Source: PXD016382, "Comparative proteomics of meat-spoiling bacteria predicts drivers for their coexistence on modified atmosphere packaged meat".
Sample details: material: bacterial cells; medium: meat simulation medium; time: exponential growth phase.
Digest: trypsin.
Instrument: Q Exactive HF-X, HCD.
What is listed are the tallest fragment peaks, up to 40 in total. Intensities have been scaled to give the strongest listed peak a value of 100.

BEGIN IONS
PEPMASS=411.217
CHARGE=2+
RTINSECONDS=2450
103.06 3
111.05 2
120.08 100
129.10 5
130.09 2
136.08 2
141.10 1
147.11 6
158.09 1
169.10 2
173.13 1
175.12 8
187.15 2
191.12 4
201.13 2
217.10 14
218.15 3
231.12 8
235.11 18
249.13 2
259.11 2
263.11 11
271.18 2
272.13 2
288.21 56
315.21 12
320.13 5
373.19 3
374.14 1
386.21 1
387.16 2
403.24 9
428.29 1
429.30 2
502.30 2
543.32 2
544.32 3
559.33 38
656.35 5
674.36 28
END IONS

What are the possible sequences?
1. FDGVDIR - 0.99

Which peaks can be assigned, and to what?
immonium F at 120.08, y1-NH3+ at 158.09, y1+ at 175.12, a2+ at 235.11, b2+ at 263.11, y2-NH3+ at 271.18, internal DGV at 272.13, y2+ at 288.21, b3+ at 320.13, y3-NH3+ at 386.21, internal DGVD at 387.16, y3+ at 403.24, y4+ at 502.30, y5+ at 559.33, y6-H2O+ at 656.35, y6+ at 674.36

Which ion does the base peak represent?
The signal at m/z 120.08 is annotated immonium F: the immonium ion of phenylalanine.

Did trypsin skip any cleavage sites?
Missed sites: 0.

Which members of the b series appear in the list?
b2 and b3.